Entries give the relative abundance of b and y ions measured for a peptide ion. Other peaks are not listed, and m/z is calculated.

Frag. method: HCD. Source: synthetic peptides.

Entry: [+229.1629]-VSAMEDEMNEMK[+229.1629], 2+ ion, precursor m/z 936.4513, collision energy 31
(862.42, 1.00) = b6 / (1543.66, 0.99) = y11 / (1010.48, 0.87) = y6 / (329.24, 0.65) = b1 / (1365.59, 0.57) = b10 / (376.28, 0.55) = y1 / (507.32, 0.53) = y2 / (991.46, 0.51) = b7
(1125.51, 0.49) = y7 / (487.31, 0.44) = b3 / (1385.59, 0.41) = y9 / (618.35, 0.38) = b4 / (1254.55, 0.35) = y8 / (881.44, 0.34) = y5 / (747.39, 0.33) = b5 / (750.40, 0.33) = y4
(1236.54, 0.31) = b9 / (416.27, 0.30) = b2 / (1456.63, 0.28) = y10 / (1496.63, 0.28) = b11 / (1122.50, 0.25) = b8 / (636.36, 0.20) = y3

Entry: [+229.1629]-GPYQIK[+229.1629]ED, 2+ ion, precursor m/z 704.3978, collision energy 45
(675.37, 1.00) = b4 / (287.19, 0.62) = b1 / (620.35, 0.61) = y3 / (547.31, 0.34) = b3 / (733.43, 0.33) = y4 / (788.45, 0.30) = b5 / (573.36, 0.17) = b6++ / (861.49, 0.14) = y5
(1121.60, 0.14) = y7 / (637.88, 0.08) = b7++ / (384.24, 0.07) = b2

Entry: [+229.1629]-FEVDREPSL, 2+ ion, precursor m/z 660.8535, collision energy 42
(506.28, 1.00) = b2 / (720.38, 0.88) = b4 / (601.33, 0.70) = y5 / (316.19, 0.66) = y3 / (438.74, 0.64) = b5++ / (605.35, 0.56) = b3 / (377.24, 0.45) = b1 / (219.13, 0.41) = y2
(503.26, 0.20) = b6++ / (815.43, 0.20) = y7 / (944.47, 0.13) = y8 / (132.10, 0.07) = y1 / (595.31, 0.07) = b8++ / (716.36, 0.07) = y6 / (551.79, 0.06) = b7++ / (445.23, 0.03) = y4

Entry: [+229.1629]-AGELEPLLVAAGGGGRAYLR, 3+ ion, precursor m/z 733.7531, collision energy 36
(729.40, 1.00) = b5 / (939.53, 0.62) = b7 / (735.93, 0.50) = y15++ / (175.12, 0.42) = y1 / (1013.07, 0.31) = b19++ / (1052.62, 0.28) = b8 / (950.03, 0.23) = y19++ / (487.27, 0.22) = b3
(1048.56, 0.18) = y11 / (600.36, 0.17) = b4 / (956.53, 0.17) = b18++ / (856.99, 0.16) = y17++ / (906.49, 0.13) = y9 / (977.53, 0.13) = y10 / (301.21, 0.12) = b1 / (1147.63, 0.11) = y12
(574.32, 0.09) = y12++ / (800.45, 0.09) = y16++ / (522.30, 0.07) = y4 / (524.79, 0.07) = y11++ / (630.86, 0.06) = y13++ / (1151.69, 0.06) = b9 / (489.27, 0.05) = y10++ / (826.45, 0.05) = b6
(839.48, 0.05) = b16++ / (921.52, 0.05) = y18++ / (358.23, 0.04) = b2 / (1260.72, 0.04) = y13 / (1470.85, 0.04) = y15 / (288.20, 0.03) = y2 / (451.27, 0.03) = y3 / (453.75, 0.03) = y9++
(849.47, 0.03) = y8 / (425.24, 0.02) = y8++ / (792.45, 0.02) = y7 / (875.00, 0.02) = b17++ / (1222.72, 0.02) = b10 / (687.40, 0.01) = y14++ / (735.43, 0.01) = y6

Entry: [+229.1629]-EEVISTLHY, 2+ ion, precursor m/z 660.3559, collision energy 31
(319.14, 1.00) = y2 / (888.49, 0.84) = b6 / (1001.57, 0.84) = b7 / (587.32, 0.48) = b3 / (700.41, 0.42) = b4 / (787.44, 0.37) = b5 / (569.82, 0.28) = b8++ / (488.26, 0.17) = b2
(432.22, 0.07) = y3 / (359.21, 0.05) = b1 / (620.30, 0.03) = y5 / (533.27, 0.02) = y4

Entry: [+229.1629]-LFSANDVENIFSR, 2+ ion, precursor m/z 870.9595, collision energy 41
(877.46, 1.00) = b6 / (343.25, 0.79) = b1 / (864.46, 0.74) = y7 / (175.12, 0.47) = y1 / (636.35, 0.39) = y5 / (490.32, 0.37) = b2 / (577.35, 0.33) = b3 / (1398.66, 0.25) = y12
(648.39, 0.22) = b4 / (1105.57, 0.21) = b8 / (1219.62, 0.20) = b9 / (1251.60, 0.19) = y11 / (976.53, 0.18) = b7 / (409.22, 0.17) = y3 / (762.43, 0.15) = b5 / (522.30, 0.12) = y4
(262.15, 0.11) = y2 / (1164.56, 0.10) = y10 / (765.39, 0.09) = y6 / (979.48, 0.09) = y8 / (1093.53, 0.09) = y9 / (1332.70, 0.02) = b10

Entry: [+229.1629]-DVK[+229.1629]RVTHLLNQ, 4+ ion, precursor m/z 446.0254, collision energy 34
(432.27, 1.00) = b7+++ / (469.97, 0.95) = b8+++ / (545.68, 0.66) = b10+++ / (507.66, 0.40) = b9+++ / (345.20, 0.37) = b1 / (647.90, 0.30) = b7++ / (147.08, 0.18) = y1 / (704.45, 0.09) = b8++
(261.12, 0.07) = y2 / (386.59, 0.04) = b6+++ / (579.37, 0.03) = b6++ / (319.88, 0.01) = b4+++ / (352.90, 0.01) = b5+++

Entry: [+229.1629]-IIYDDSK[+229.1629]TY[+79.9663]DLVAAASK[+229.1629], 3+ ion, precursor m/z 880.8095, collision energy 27
(876.93, 1.00) = b10++ / (896.49, 0.69) = y12++ / (983.00, 0.68) = b12++ / (849.46, 0.67) = b5 / (676.42, 0.52) = y5 / (1018.52, 0.51) = b13++ / (888.57, 0.46) = y7 / (343.25, 0.44) = b1
(376.28, 0.41) = y1 / (605.38, 0.39) = y4 / (463.31, 0.36) = y2 / (1054.04, 0.36) = b14++ / (647.38, 0.32) = b7++ / (954.00, 0.31) = y13++ / (734.43, 0.29) = b4 / (1089.56, 0.28) = b15++
(1149.59, 0.28) = y16++ / (933.47, 0.27) = b11++ / (534.34, 0.26) = y3 / (1093.05, 0.20) = y15++ / (852.97, 0.19) = y11++ / (775.49, 0.17) = y6 / (456.34, 0.12) = b2

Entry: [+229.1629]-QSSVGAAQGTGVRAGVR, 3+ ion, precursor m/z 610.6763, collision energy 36
(175.12, 1.00) = y1 / (736.90, 0.81) = y16++ / (688.38, 0.75) = b5 / (759.42, 0.75) = b6 / (828.45, 0.62) = b16++ / (830.46, 0.56) = b7 / (358.23, 0.38) = b1 / (532.29, 0.38) = b3
(600.33, 0.25) = y13++ / (631.36, 0.25) = b4 / (693.38, 0.25) = y15++ / (778.92, 0.25) = b15++ / (402.25, 0.19) = y4 / (436.76, 0.12) = y9++ / (445.26, 0.12) = b2 / (649.87, 0.12) = y14++
(714.89, 0.12) = b13++ / (872.51, 0.12) = y9 / (958.52, 0.12) = b8 / (331.21, 0.06) = y3 / (500.79, 0.06) = y10++ / (536.30, 0.06) = y11++ / (571.82, 0.06) = y12++ / (1015.54, 0.06) = b9

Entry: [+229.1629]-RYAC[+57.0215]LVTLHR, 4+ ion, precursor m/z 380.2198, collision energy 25
(390.70, 1.00) = b4++ / (447.25, 0.85) = b5++ / (526.31, 0.71) = y4 / (312.18, 0.54) = y2 / (496.78, 0.42) = b6++ / (425.26, 0.41) = y3 / (547.30, 0.33) = b7++ / (175.12, 0.25) = y1
(263.66, 0.13) = y4++ / (156.59, 0.11) = y2++ / (213.13, 0.05) = y3++ / (625.38, 0.05) = y5 / (603.85, 0.04) = b8++ / (893.49, 0.04) = b5 / (310.69, 0.03) = b3++ / (780.40, 0.03) = b4
(992.55, 0.02) = b6

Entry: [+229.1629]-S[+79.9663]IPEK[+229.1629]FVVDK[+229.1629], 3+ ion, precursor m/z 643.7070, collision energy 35
(710.43, 1.00) = y8++ / (376.28, 0.99) = y1 / (590.37, 0.36) = y3 / (397.17, 0.33) = b1 / (597.39, 0.32) = y6++ / (766.98, 0.23) = y9++ / (491.30, 0.21) = y2 / (689.44, 0.17) = y4
(836.51, 0.16) = y5 / (620.84, 0.15) = b6++ / (777.42, 0.15) = b9++ / (670.38, 0.14) = b7++ / (547.31, 0.10) = b5++ / (719.91, 0.05) = b8++ / (510.25, 0.04) = b2 / (661.91, 0.04) = y7++